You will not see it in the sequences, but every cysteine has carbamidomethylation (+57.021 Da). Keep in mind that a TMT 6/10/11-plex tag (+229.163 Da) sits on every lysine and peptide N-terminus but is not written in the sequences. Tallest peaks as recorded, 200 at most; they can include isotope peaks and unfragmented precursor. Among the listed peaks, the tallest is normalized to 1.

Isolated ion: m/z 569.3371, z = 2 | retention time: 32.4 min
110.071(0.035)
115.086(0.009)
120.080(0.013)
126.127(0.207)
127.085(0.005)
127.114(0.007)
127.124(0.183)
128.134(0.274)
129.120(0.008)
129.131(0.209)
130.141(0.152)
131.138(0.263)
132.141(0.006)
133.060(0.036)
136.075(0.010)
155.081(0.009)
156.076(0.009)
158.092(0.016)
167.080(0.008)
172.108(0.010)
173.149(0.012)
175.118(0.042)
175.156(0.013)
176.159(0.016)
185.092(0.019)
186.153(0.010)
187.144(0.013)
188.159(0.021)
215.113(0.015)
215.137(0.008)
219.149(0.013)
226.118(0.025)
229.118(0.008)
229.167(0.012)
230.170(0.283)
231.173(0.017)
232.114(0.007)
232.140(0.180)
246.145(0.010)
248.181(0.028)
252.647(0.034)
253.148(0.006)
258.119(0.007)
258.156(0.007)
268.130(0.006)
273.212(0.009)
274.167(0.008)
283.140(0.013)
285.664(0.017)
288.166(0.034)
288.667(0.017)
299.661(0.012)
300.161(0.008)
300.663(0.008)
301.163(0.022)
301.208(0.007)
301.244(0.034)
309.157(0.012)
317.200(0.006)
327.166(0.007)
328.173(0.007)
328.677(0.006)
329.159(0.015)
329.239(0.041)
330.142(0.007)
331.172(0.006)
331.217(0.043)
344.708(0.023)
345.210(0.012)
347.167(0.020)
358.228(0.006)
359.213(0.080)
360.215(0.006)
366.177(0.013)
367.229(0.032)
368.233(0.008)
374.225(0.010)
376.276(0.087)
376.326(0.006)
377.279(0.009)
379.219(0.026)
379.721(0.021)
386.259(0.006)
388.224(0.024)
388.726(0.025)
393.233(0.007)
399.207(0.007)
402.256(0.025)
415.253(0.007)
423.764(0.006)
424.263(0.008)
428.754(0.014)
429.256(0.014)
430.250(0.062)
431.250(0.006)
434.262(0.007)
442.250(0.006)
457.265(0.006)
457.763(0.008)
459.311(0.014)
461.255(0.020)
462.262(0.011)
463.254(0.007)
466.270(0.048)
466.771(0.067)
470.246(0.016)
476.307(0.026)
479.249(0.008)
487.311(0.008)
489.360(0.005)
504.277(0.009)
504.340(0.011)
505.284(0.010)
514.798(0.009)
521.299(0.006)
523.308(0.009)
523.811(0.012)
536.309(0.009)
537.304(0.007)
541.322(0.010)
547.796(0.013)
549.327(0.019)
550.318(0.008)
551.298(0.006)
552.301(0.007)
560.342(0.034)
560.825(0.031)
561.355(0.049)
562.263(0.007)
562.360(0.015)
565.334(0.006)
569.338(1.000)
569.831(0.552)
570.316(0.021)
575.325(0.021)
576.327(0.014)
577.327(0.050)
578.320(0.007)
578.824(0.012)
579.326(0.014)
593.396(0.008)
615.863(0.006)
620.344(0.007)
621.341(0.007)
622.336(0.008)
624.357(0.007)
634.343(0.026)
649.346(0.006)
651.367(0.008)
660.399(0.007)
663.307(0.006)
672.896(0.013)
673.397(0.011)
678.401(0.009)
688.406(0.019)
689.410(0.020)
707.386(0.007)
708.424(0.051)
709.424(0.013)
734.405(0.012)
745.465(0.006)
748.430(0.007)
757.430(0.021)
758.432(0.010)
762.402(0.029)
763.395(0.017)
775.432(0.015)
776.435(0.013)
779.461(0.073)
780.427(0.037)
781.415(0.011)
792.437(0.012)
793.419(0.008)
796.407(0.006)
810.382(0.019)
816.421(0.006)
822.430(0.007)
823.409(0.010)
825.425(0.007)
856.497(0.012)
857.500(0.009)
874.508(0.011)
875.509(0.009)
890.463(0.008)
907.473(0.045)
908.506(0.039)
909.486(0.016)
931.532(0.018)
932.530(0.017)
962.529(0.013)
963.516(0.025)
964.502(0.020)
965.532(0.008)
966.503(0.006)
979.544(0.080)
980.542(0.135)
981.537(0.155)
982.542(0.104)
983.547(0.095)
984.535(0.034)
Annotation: 376.28 = y1, 504.34 = y3, 561.36 = y4, 708.42 = y5, 779.46 = y6, 359.21 = b1, 430.25 = b2, 634.34 = b4, 762.40 = b6, 487.31 = y3-NH3, 331.22 = a1, 402.26 = a2, 549.33 = a3, 734.41 = a6, 560.83 = precursor-NH3++, 569.34 = precursor++, 120.08 = F immonium, 230.17 = intact tag, 126.13 = reporter, 127.12 = reporter, 128.13 = reporter, 129.13 = reporter, 130.14 = reporter, 131.14 = reporter, 132.14 = reporter iso1, 231.17 = intact tag iso1, 360.22 = b1 iso1, 377.28 = y1 iso1, 431.25 = b2 iso1, 562.36 = y4 iso1, 709.42 = y5 iso1
Top candidate: EAFGGAK (0.95)
Molecular formula: C46[13C]8H86N10[15N]2O14 | Precursor error: +0.1 ppm | Backbone bonds with an ion: 5 of 6 | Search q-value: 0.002 | Cleavage: one end was not made by the enzyme

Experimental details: Organisms in this study: Homo sapiens and Mus musculus. Sample details: method: TMT isobaric labelling, high pH reversed-phase fractionation, nanoLC-MS/MS DDA; fraction: fraction 11. Cleaved with trypsin. MS/MS fragmentation: HCD.